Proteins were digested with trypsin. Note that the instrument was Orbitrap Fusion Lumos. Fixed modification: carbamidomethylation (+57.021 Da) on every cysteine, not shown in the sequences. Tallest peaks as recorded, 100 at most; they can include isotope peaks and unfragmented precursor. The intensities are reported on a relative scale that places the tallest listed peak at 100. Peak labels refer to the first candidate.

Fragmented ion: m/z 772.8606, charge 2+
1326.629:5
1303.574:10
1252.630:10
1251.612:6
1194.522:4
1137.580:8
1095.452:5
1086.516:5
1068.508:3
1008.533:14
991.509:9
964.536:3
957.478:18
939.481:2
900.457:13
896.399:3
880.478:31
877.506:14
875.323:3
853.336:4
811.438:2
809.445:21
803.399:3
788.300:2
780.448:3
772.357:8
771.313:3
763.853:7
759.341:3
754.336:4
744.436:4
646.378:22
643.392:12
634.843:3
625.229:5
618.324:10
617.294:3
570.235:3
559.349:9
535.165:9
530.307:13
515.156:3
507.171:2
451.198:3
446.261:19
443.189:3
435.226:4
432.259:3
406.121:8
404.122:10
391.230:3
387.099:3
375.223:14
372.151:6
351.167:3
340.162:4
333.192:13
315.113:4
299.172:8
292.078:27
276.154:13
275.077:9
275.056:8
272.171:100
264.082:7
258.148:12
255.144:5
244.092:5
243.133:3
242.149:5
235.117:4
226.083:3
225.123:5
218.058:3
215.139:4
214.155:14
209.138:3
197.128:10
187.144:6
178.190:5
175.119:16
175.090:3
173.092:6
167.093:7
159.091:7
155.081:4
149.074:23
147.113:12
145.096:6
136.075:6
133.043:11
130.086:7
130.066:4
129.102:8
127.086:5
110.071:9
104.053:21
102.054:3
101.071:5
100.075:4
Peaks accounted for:
y1 +K	147.113
y2 +W	333.192
y3 +V	432.259
y5 +GE	618.324
y7 +GQ	803.399
y8 +P	900.457
y9 +G	957.478
y10 +E	1086.516
y12 +GC	1303.574
b2 +QL	242.149
b3 +G	299.172
y1-H2O	129.102
y1-NH3	130.086
y10-H2O	1068.508
b2-NH3	225.123
b5-H2O	570.235
b11-H2O	1095.452
b12-H2O	1194.522
a1	101.071
a2	214.155
precursor-H2O(2+)	763.853
imm(E)	102.054
imm(C(cam))	133.043
imm(W)	159.091
Candidate sequences:
#1 QLGCEGPGQGEVWK (almost certain, 99%)
Mods: only the fixed ones; Elemental formula: C66H101N19O22S; Mass error: -1.5 ppm; Matched intensity: 21%; Bonds covered: 10 of 13; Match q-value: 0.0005; Precursor neutral mass: 1543.707 Da; Residues the ladder does not order: Q1-L2, G8-Q9, G10-E11